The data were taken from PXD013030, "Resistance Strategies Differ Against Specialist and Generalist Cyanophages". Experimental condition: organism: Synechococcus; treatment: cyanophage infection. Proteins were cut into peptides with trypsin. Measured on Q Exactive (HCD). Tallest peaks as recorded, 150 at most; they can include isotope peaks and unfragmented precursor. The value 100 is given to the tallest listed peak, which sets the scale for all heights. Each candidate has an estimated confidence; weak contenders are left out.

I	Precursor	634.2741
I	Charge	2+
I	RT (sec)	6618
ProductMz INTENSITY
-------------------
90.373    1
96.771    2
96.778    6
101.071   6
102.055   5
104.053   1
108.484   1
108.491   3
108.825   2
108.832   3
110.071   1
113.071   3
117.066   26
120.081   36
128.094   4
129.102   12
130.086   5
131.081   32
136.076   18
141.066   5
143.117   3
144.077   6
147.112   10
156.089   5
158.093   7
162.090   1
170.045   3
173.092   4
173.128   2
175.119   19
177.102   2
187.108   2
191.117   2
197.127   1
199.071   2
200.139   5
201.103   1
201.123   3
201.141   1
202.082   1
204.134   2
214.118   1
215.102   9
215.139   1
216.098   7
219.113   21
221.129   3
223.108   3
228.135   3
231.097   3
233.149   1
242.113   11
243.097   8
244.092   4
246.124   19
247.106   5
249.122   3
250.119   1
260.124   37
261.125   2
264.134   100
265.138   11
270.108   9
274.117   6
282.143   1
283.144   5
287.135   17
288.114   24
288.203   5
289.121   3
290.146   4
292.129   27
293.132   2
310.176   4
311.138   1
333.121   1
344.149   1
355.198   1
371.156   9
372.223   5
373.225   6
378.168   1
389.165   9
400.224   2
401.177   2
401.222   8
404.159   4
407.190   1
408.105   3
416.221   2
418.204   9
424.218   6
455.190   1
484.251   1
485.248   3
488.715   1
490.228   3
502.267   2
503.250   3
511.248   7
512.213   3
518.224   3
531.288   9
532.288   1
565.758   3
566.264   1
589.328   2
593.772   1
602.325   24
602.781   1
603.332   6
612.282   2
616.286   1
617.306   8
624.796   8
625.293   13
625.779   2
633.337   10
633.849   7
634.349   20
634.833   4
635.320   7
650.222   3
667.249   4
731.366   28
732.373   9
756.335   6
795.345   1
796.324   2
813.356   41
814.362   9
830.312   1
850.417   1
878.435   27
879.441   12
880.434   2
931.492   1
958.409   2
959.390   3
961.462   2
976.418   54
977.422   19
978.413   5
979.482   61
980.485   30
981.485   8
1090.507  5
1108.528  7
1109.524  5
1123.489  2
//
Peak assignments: 147.112 y1 | 310.176 y2 | 424.218 y3 | 511.248 y4 | 625.293 y5 | 756.335 y6 | 813.356 y7 | 976.418 y8 | 488.715 y8++ | 1123.489 y9 | 292.129 b2 | 455.190 b3 | 512.213 b4 | 129.102 y1-H2O | 130.086 y1-NH3 | 407.190 y3-NH3 | 795.345 y7-H2O | 796.324 y7-NH3 | 958.409 y8-H2O | 959.390 y8-NH3 | 274.117 b2-H2O | 117.066 a1 | 264.134 a2 | 333.121 MNS internal | 104.053 immonium M | 120.081 immonium F | 136.076 immonium Y | 265.138 a2 isotope | 293.132 b2 isotope | 814.362 y7 isotope | 977.422 y8 isotope
Proposed peptide: (cam)-SFYGMNSNYK
ID confidence: 80%
Neutral mass: 1266.534 Da